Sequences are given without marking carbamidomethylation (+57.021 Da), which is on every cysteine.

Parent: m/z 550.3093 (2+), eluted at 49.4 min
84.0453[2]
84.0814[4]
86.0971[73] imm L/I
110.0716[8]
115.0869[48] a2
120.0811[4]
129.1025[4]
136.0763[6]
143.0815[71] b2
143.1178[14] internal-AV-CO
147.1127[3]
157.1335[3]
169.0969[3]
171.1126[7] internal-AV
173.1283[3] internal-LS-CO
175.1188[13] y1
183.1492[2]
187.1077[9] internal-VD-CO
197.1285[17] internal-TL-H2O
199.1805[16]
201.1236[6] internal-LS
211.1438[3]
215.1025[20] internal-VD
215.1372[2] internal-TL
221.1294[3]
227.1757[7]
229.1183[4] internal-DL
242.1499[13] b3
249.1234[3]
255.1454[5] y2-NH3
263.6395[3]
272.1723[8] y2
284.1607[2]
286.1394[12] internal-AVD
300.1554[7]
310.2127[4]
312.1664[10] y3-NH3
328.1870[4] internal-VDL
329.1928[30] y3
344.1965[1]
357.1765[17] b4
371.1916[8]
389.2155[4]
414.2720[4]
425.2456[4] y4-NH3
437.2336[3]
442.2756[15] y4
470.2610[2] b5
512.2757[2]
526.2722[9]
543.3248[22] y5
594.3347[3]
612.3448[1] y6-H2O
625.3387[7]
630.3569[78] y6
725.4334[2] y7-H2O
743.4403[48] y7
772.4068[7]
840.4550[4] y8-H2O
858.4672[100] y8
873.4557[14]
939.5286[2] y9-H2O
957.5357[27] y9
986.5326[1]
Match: AAVDLSTLGPR (near certain)
Precursor mass error: +0.7 ppm
Explained intensity: 82%
Bonds covered: 9 of 10
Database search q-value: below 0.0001
Protein: Ribonuclease PH (rph, Q1DAT4)
Protein positions: 100-110
Protein's organism: Myxococcus xanthus
Measured neutral mass: 1098.604 Da

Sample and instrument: This sample is of Myxococcus xanthus DK 1622 origin. Experimental condition: strain: DK1622 derivative. Digested with trypsin. Mass spectrometer: Q Exactive.